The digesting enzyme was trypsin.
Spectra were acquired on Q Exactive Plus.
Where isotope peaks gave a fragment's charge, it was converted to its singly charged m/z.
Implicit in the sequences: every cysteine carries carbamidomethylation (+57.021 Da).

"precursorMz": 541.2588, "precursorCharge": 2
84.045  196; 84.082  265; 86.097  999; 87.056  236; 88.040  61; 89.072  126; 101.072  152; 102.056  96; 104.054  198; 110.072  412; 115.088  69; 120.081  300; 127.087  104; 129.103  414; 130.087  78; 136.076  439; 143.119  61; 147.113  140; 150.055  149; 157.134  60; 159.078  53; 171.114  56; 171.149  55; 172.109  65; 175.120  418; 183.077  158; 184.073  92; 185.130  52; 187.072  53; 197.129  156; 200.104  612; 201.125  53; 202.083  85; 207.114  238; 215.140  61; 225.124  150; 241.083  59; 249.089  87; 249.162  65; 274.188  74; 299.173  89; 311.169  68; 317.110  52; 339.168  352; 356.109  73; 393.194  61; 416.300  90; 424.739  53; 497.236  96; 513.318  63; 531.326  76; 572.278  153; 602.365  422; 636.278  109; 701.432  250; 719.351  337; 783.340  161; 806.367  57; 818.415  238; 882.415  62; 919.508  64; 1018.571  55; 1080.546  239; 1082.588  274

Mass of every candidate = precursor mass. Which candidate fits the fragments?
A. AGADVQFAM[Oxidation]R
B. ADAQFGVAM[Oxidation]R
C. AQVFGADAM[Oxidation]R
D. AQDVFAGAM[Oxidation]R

Answer: C, AQVFGADAM[Oxidation]R. Matched b and y ions by option: 4 for A, 3 for B, 7 for C and 4 for D.

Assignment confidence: 0.99
Ions assigned:
| m/z | ion |
|---|---|
| 84.045 | immonium Q-NH3 |
| 88.040 | immonium D |
| 101.072 | immonium Q |
| 104.054 | immonium M |
| 120.081 | immonium F |
| 172.109 | a2 |
| 175.120 | y1 |
| 183.077 | b2-NH3 |
| 200.104 | b2 |
| 299.173 | b3 |
| 393.194 | y3 |
| 572.278 | y6-CH4SO |
| 636.278 | y6 |
| 719.351 | y7-CH4SO |
| 783.340 | y7 |
| 818.415 | y8-CH4SO |
| 882.415 | y8 |